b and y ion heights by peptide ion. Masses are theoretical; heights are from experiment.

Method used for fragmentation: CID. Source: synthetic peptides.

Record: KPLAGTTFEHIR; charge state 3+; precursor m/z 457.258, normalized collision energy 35
175.119	538 y1
213.135	968 y3 2+
226.155	323 b2
277.656	107 y4 2+
288.203	1398 y2
335.200	323 b7 2+
339.239	430 b3
351.190	1936 y5 2+
401.714	2688 y6 2+
408.734	1290 b8 2+
410.276	538 b4
425.262	3440 y3
467.298	107 b5
480.749	860 y8 2+
516.267	2366 y9 2+
541.785	753 b10 2+
554.305	2795 y4
568.345	753 b6
572.809	3118 y10 2+
598.327	1075 b11 2+
621.336	10000 y11 2+
669.393	1398 b7
701.373	1398 y5
802.421	323 y6
816.461	323 b8
945.504	215 b9
960.490	430 y8
1031.527	645 y9

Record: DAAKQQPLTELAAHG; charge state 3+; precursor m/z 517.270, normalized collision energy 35
187.071	2800 b2
213.098	800 y2
258.108	500 b3
284.135	1400 y3
299.153	800 y6 2+
321.664	1000 b6 2+
349.677	1700 y7 2+
355.172	3301 y4
370.190	3601 b7 2+
386.203	1000 b4
406.219	200 y8 2+
426.732	8599 b8 2+
454.745	7900 y9 2+
468.257	3899 y5
477.256	2900 b9 2+
541.777	2400 b10 2+
582.804	500 y11 2+
597.299	3601 y6
598.320	4600 b11 2+
633.838	3301 b12 2+
642.321	4399 b6
646.852	900 y12 2+
669.357	500 b13 2+
682.370	4700 y13 2+
698.347	10000 y7
737.886	400 b14 2+
739.373	200 b7
811.431	500 y8
852.457	600 b8
908.484	700 y9

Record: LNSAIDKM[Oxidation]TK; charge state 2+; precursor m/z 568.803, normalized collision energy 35
228.134	2727 b2
315.166	1364 b3
376.205	454 y6 2+
386.203	1364 b4
395.196	1818 y3
455.239	10000 y8 2+
495.750	909 b9 2+
499.287	909 b5
512.261	7271 y9 2+
523.291	9092 y4
614.314	3181 b6
638.318	5908 y5
751.402	5454 y6
822.439	3181 y7
909.471	5908 y8
990.492	1818 b9

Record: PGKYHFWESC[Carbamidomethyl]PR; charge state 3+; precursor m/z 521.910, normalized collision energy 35
155.081	200 b2
175.119	1200 y1
272.172	1100 y2
283.176	600 b3
292.153	900 b5 2+
365.687	6499 b6 2+
417.682	900 y6 2+
432.202	1000 y3
446.240	800 b4
458.727	6401 b7 2+
491.216	2300 y7 2+
519.234	200 y4
559.745	1200 y8 2+
566.764	500 b9 2+
583.299	3899 b5
641.277	2100 y9 2+
646.779	600 b10 2+
648.277	9502 y5
695.306	300 b11 2+
705.325	3000 y10 2+
730.367	1300 b6
733.835	10000 y11 2+
834.356	6001 y6
916.446	200 b7
981.425	1100 y7
1118.484	200 y8
1281.547	100 y9

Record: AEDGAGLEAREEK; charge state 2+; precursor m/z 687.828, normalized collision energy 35
201.087	164 b2
276.155	1311 y2
316.114	492 b3
373.135	328 b4
381.193	164 y6 2+
405.198	328 y3
444.173	492 b5
466.246	984 y8 2+
485.733	492 b10 2+
501.194	4426 b6
501.764	2131 y9 2+
530.275	10000 y10 2+
561.299	820 y4
587.789	7705 y11 2+
614.278	1476 b7
632.336	3606 y5
652.310	1311 y12 2+
743.321	1476 b8
761.379	3936 y6
814.358	328 b9
874.463	1311 y7
931.484	4917 y8
970.459	656 b10
1002.521	5244 y9
1059.543	820 y10
1099.501	2622 b11
1174.570	984 y11
1228.544	3442 b12

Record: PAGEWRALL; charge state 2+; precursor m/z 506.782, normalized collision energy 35
169.097	1600 b2
226.119	700 b3
245.186	400 y2
349.174	1200 b6 2+
355.161	2400 b4
384.693	1801 b7 2+
441.235	10000 b8 2+
458.256	200 y8 2+
472.324	1000 y4
541.241	300 b5
658.404	4900 y5
697.342	600 b6
768.379	1100 b7
787.446	600 y6
844.468	7900 y7
881.463	1000 b8
915.505	2700 y8

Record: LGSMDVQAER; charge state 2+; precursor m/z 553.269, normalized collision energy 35
171.113	500 b2
175.119	500 y1
258.145	1333 b3
304.162	1500 y2
375.199	4834 y3
389.185	667 b4
424.700	333 y7 2+
468.216	5498 y8 2+
496.727	1166 y9 2+
503.257	7832 y4
504.212	4167 b5
602.326	5669 y5
603.281	2834 b6
717.353	10000 y6
731.339	1333 b7
802.376	500 b8
848.393	3167 y7
931.419	1166 b9
935.425	3167 y8
992.447	2834 y9

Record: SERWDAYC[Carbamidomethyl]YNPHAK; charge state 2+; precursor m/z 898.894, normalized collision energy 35
355.209	600 y3
373.183	700 b3
452.262	3501 y4
454.698	200 b7 2+
534.714	200 b8 2+
559.262	300 b4
566.305	600 y5
616.245	100 b9 2+
673.267	1000 b10 2+
674.289	7202 b5
712.806	100 y11 2+
721.793	500 b11 2+
729.368	900 y6
745.326	1600 b6
790.323	9502 b12 2+
825.841	8301 b13 2+
855.378	600 y13 2+
889.398	3401 y7
908.390	1801 b7
1052.462	1100 y8
1068.420	1300 b8
1123.499	4900 y9
1231.484	1899 b9
1238.526	500 y10
1345.527	10000 b10
1424.605	600 y11
1442.579	400 b11
1579.638	700 b12
1580.706	600 y12

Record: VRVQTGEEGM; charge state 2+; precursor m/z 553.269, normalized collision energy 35
207.080	2307 y2
256.177	1538 b2
336.122	1025 y3
355.245	769 b3
385.711	513 b7 2+
450.233	1025 b8 2+
465.165	769 y4
478.743	3589 b9 2+
483.304	5640 b4
503.735	1282 y9 2+
522.186	10000 y5
584.352	2820 b5
623.234	3333 y6
641.373	1282 b6
751.293	513 y7
770.416	4102 b7
850.361	1794 y8
899.458	5640 b8
956.480	2820 b9

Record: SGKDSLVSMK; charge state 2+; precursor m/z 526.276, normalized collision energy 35
238.111	461 b5 2+
273.156	615 b3
278.153	769 y2
332.689	154 y6 2+
344.187	308 b7 2+
365.185	3691 y3
387.703	308 b8 2+
388.183	2000 b4
390.202	154 y7 2+
453.223	461 b9 2+
454.250	4922 y8 2+
464.254	1692 y4
475.215	615 b5
482.760	3538 y9 2+
577.338	1077 y5
588.299	1077 b6
664.370	4153 y6
687.367	5229 b7
774.399	1230 b8
779.397	10000 y7
905.440	2461 b9
907.492	461 y8

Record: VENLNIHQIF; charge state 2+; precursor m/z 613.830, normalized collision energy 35
229.118	1000 b2
279.170	200 y2
343.161	700 b3
407.229	200 y3
456.245	800 b4
474.749	2000 b8 2+
499.775	700 y8 2+
531.291	10000 b9 2+
544.288	3000 y4
564.296	300 y9 2+
570.288	700 b5
657.372	800 y5
683.372	1200 b6
771.415	2100 y6
820.431	500 b7
884.499	600 y7
948.490	1200 b8
998.542	2600 y8
1061.574	1899 b9

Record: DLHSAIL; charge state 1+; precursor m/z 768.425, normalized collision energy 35
366.177	800 b3
453.209	700 b4
524.246	3401 b5
540.314	800 y5
637.330	10000 b6
653.398	400 y6

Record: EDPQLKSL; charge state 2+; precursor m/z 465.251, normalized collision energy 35
132.102	100 y1
219.134	2100 y2
245.077	1300 b2
342.130	400 b3
343.216	10000 y6 2+
347.229	6499 y3
356.187	300 b6 2+
399.703	800 b7 2+
400.729	400 y7 2+
460.313	300 y4
583.272	1000 b5
588.372	300 y5
685.424	4800 y6
711.367	800 b6
798.399	500 b7
800.451	200 y7

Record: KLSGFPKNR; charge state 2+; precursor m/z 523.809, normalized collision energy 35
175.119	400 y1
242.186	700 b2
257.658	200 y4 2+
289.162	300 y2
329.218	200 b3
331.193	100 y5 2+
359.703	300 y6 2+
386.240	300 b4
403.219	3000 y7 2+
417.257	200 y3
436.753	200 b8 2+
459.761	4900 y8 2+
514.310	10000 y4
533.308	600 b5
661.378	500 y5
718.399	1100 y6
758.456	100 b7
805.432	4900 y7
872.499	200 b8
918.516	1500 y8